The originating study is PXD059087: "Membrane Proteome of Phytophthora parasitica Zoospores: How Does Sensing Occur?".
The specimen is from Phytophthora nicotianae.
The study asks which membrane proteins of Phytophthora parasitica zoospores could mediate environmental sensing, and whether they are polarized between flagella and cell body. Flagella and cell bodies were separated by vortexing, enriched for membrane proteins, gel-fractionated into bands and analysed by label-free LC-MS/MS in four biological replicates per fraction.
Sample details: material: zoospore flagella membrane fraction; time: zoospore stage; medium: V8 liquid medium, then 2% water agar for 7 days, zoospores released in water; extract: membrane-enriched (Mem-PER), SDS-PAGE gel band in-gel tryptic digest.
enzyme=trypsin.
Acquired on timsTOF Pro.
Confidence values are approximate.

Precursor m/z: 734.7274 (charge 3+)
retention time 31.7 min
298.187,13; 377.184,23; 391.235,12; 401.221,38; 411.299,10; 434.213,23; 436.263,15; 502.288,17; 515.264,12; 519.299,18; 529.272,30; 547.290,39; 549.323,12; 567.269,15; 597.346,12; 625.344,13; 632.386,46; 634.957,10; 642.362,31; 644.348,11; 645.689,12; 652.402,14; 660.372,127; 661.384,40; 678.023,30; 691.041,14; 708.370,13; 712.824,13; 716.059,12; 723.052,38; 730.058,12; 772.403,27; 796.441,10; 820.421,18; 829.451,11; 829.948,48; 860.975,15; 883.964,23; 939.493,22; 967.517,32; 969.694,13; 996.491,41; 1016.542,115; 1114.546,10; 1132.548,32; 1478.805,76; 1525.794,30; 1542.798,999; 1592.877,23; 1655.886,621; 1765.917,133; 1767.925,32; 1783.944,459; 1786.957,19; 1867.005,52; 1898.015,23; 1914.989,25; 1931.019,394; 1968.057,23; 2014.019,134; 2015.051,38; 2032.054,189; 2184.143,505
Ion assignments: internal TFQ at 377.184, b4-H2O at 401.221, a5 at 519.299, b5-H2O at 529.272, b5 at 547.290, b6-H2O at 642.362, b6 at 660.372, y19+++ at 678.023, y17-NH3++ at 883.964, y19++ at 1016.542, y11-H2O at 1114.546, y11 at 1132.548, y15-CH4SO at 1478.805, y15-NH3 at 1525.794, y15 at 1542.798, y16 at 1655.886, y17-H2O at 1765.917, y17 at 1783.944, y18-CH4SO at 1867.005, y18 at 1931.019, y19-CH4SO at 1968.057, y19-NH3 at 2015.051, y19 at 2032.054
Match: GLTFQLPTVIHGTNTM(+15.99)VSAAK [good, 90%]
Theoretical neutral mass: 2201.1514 Da; Precursor error: +4.1 ppm; Bonds covered: 6 of 20; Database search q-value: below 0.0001; Species: Phytophthora nicotianae